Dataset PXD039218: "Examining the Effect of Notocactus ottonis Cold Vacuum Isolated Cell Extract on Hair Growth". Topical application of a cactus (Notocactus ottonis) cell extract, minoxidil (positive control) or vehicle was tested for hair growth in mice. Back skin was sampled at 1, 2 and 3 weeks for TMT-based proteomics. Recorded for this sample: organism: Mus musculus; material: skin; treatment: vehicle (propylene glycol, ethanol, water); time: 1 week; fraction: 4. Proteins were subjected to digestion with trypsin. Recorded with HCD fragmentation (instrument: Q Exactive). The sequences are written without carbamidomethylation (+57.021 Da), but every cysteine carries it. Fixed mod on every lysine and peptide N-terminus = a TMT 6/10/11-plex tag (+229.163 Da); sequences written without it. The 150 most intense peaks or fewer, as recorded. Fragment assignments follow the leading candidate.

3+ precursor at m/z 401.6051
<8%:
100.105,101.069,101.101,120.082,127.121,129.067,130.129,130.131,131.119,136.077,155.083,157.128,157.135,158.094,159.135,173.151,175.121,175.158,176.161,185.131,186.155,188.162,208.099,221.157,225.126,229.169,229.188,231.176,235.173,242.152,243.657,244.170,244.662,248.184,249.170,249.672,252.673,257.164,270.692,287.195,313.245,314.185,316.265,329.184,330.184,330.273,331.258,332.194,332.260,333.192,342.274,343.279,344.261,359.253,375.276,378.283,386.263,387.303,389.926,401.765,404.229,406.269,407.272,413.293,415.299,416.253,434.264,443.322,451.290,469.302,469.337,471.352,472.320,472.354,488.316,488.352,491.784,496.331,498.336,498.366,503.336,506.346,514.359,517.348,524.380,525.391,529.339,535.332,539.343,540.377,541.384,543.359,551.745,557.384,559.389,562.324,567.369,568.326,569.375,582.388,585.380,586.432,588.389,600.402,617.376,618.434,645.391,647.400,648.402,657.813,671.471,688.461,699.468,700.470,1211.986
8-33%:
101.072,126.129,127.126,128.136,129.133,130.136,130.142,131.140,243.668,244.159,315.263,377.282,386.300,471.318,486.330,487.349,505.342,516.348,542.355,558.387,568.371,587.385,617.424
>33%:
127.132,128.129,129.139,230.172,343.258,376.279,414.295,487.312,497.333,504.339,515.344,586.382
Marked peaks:
* 101.072 = Imm-Q
* 126.129 = reporter ion
* 127.121 = reporter ion
* 127.126 = reporter ion
* 127.132 = reporter ion
* 128.129 = reporter ion
* 128.136 = reporter ion
* 129.133 = reporter ion
* 129.139 = reporter ion
* 130.129 = reporter ion
* 130.131 = reporter ion
* 130.136 = reporter ion
* 130.142 = reporter ion
* 131.140 = reporter ion
* 157.135 = internal AL-28
* 185.131 = internal AL
* 230.172 = cleaved tag
* 231.176 = cleaved tag isotope
* 242.152 = internal LQ
* 244.159 = y2-17(2+)
* 244.662 = y2-17(2+) isotope
* 252.673 = y2(2+)
* 315.263 = a1
* 316.265 = a1 isotope
* 343.258 = b1
* 344.261 = b1 isotope
* 359.253 = y1-17
* 376.279 = y1
* 377.282 = y1 isotope
* 378.283 = y1 2nd isotope
* 386.300 = a2
* 387.303 = a2 isotope
* 414.295 = b2
* 415.299 = b2 isotope
* 486.330 = y2-18
* 487.312 = y2-17
* 487.349 = a3
* 488.316 = y2-17 isotope
* 488.352 = a3 isotope
* 497.333 = b3-18
* 498.336 = b3-18 isotope
* 504.339 = y2
* 505.342 = y2 isotope
* 506.346 = y2 2nd isotope
* 515.344 = b3
* 516.348 = b3 isotope
* 517.348 = b3 2nd isotope
* 558.387 = a4
* 559.389 = a4 isotope
* 568.371 = b4-18
* 569.375 = b4-18 isotope
* 586.382 = b4
* 587.385 = b4 isotope
* 588.389 = b4 2nd isotope
* 600.402 = y3-17
* 617.424 = y3
* 671.471 = a5
* 688.461 = y4
* 699.468 = b5
* 700.470 = b5 isotope
Peptide matches: {"LATALQK": 0.98}
Calculated monoisotopic mass: 1201.7800 Da
Mass error: +11.2 ppm
Backbone bonds with an ion: 6 of 6
Residues whose order the peaks leave open: none